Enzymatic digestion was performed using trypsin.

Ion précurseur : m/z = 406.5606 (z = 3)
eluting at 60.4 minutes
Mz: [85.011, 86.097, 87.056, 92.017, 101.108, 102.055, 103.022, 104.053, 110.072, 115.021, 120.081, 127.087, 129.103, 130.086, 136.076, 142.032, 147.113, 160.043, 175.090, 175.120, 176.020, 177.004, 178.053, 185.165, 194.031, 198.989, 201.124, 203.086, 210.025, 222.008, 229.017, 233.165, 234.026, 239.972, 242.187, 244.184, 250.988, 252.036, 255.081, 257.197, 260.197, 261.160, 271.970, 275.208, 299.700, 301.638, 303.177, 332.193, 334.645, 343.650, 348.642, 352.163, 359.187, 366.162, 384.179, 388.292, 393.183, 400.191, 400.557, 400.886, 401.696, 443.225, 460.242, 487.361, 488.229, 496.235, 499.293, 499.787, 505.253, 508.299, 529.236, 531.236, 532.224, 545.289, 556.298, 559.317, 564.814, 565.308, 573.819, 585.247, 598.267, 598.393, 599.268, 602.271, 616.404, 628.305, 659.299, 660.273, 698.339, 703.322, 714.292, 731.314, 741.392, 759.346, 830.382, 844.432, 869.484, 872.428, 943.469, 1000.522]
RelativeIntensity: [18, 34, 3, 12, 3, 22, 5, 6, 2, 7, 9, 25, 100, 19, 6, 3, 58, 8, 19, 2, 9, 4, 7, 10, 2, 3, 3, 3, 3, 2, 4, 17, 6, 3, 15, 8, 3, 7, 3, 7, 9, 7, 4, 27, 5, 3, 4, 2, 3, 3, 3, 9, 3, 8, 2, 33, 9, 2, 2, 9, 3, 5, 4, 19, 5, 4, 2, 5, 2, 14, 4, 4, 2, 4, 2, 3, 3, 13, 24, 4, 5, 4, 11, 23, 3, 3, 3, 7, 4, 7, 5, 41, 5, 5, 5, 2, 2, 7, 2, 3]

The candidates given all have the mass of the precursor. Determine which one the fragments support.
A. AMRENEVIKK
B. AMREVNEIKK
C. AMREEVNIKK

Selected: A, AMRENEVIKK. How many b and y ions does each candidate match? 17 for A, 10 for B and 10 for C.

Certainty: 0.99
Peak labels:
  86.097 immonium L/I
  87.056 immonium N
  101.108 immonium K
  102.055 immonium E
  104.053 immonium M
  129.103 y1-H2O
  130.086 y1-NH3
  147.113 y1
  175.090 a2
  203.086 b2
  242.187 IK internal
  244.184 y4^2
  257.197 y2-H2O
  275.208 y2
  299.700 y5-H2O^2
  301.638 b5^2
  359.187 b3
  366.162 b6^2
  388.292 y3
  400.557 precursor-H2O^3
  400.886 precursor-NH3^3
  487.361 y4
  488.229 b4
  499.293 y8-H2O^2
  499.787 y8-NH3^2
  508.299 y8^2
  529.236 RENE internal
  531.236 MREN internal
  564.814 y9-H2O^2
  565.308 y9-NH3^2
  573.819 y9^2
  585.247 b5-NH3
  598.393 y5-H2O
  602.271 b5
  616.404 y5
  703.322 a6
  714.292 b6-NH3
  731.314 b6
  830.382 b7
  943.469 b8